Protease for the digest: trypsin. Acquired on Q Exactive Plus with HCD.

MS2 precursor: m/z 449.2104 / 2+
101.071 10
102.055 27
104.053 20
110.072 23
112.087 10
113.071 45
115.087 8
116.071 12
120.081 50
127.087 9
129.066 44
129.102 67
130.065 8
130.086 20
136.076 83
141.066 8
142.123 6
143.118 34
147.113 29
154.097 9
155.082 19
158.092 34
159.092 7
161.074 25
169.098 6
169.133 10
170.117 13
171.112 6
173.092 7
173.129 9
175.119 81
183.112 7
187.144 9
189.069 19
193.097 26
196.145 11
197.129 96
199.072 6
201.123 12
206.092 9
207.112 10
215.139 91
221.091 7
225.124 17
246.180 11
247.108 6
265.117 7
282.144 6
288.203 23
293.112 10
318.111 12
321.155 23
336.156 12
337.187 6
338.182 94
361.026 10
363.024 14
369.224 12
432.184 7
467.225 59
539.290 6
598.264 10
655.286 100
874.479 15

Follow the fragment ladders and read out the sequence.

The precursor, m/z 449.2104 with charge state 2+, has neutral mass 896.406 Da.

y ions: C-terminus first, starting mass water plus a proton (19.018):
y1 175.119: +156.101 = R
y2 338.182: +163.063 = Y
y3 467.225: +129.043 = E
y4 598.264: +131.039 = M
y5 655.286: +57.022 = G
Whole peptide (MH+) minus the last y ion: 242.13 = possibly E + L/I, or K + N (order not shown)

That gives <gap 242.13>GMEYR; these steps do not settle the rest.

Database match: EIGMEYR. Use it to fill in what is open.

The gap of 242.13 is EI, calculated 242.127.
The peptide's calculated mass is 896.406 Da.

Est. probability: 99%
Assigned peaks:
ion	m/z
y1 +R	175.119
y2 +Y	338.182
y3 +E	467.225
y4 +M	598.264
y5 +G	655.286
y1-NH3	158.092
y2-NH3	321.155
b2-H2O	225.124
b3-H2O	282.144
a1	102.055
a2	215.139
internal IG-CO	143.118
internal GM-CO	161.074
internal IG	171.112
internal GM	189.069
internal EY-CO	265.117
internal EY	293.112
internal GME	318.111
M immonium	104.053
R-NH3 immonium	112.087
Y immonium	136.076